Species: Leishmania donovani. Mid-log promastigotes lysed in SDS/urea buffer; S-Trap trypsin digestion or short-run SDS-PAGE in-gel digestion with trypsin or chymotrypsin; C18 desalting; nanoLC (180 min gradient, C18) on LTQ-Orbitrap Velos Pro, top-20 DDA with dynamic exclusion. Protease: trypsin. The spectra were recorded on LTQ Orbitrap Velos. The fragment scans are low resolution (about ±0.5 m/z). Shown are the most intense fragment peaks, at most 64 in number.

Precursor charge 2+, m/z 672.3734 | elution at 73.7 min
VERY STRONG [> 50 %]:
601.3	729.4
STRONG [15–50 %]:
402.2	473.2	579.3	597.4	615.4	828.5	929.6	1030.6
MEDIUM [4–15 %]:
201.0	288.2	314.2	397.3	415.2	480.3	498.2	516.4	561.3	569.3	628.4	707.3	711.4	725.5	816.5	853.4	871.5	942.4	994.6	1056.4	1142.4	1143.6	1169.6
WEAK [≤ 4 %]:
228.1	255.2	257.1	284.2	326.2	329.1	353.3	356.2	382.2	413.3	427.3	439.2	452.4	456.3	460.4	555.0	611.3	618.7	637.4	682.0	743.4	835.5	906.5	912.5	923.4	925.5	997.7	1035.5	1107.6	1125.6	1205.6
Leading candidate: AELTTVQQANLR (0.99)
Mods: none; Theoretical neutral mass: 1342.7205 Da; Cleavages seen: 10 of 11; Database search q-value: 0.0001
Peak assignments:
- y2+, 288.2
- y3+, 402.2
- y4+, 473.2
- y5+, 601.3
- y6+, 729.4
- y7+, 828.5
- y8+, 929.6
- y9+, 1030.6
- b2+, 201.0
- b3+, 314.2
- b4+, 415.2
- b6+, 615.4
- b7+, 743.4
- b8+, 871.5
- b9+, 942.4
- b10+, 1056.4
- b11+, 1169.6
- y8-NH3+, 912.5
- y10-H2O+, 1125.6
- b4-H2O+, 397.3
- b5-H2O+, 498.2
- b6-H2O+, 597.4
- b7-H2O+, 725.5
- b8-H2O+, 853.4
- b9-NH3+, 925.5